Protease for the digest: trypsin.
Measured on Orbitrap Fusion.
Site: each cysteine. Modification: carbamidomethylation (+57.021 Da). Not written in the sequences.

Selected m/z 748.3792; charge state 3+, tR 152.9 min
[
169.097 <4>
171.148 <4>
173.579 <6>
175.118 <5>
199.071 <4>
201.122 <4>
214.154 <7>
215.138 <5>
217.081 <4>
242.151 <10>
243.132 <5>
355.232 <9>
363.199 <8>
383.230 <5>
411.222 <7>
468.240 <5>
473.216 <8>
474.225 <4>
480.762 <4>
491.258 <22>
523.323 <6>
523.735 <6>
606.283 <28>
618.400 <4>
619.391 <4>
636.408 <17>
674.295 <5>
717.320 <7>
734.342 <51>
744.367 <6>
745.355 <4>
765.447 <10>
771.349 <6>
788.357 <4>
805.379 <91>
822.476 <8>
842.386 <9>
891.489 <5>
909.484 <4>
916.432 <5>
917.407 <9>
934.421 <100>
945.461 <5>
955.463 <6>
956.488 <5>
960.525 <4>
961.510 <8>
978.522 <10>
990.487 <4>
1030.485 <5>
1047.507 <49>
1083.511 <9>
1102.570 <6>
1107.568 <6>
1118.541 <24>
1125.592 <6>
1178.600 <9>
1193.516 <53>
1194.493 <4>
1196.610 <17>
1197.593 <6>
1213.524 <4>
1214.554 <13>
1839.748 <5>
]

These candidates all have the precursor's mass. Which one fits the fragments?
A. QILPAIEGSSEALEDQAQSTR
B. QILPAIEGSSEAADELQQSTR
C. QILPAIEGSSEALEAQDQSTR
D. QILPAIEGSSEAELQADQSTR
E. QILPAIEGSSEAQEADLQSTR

It is C, QILPAIEGSSEALEAQDQSTR.

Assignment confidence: firm, 99%
Ion assignments:
int(PA): 169.097
y(1): 175.118
int(SE-H2O): 199.071
a(2): 214.154
int(IE-CO): 215.138
int(SE): 217.081
b(2): 242.151
int(IE): 243.132
b(3): 355.232
y(3): 363.199
int(PAIE): 411.222
y(4)-NH3: 474.225
y(4): 491.258
b(5): 523.323
y(5): 606.283
b(6)-H2O: 618.400
b(6): 636.408
y(6)-NH3: 717.320
y(6): 734.342
b(7): 765.447
y(7)-NH3: 788.357
y(7): 805.379
b(8): 822.476
b(9)-H2O: 891.489
y(8)-NH3: 917.407
y(8): 934.421
b(10)-H2O: 978.522
y(9)-NH3: 1030.485
y(9): 1047.507
b(11)-H2O: 1107.568
y(10): 1118.541
b(11): 1125.592
b(12)-H2O: 1178.600
b(12): 1196.610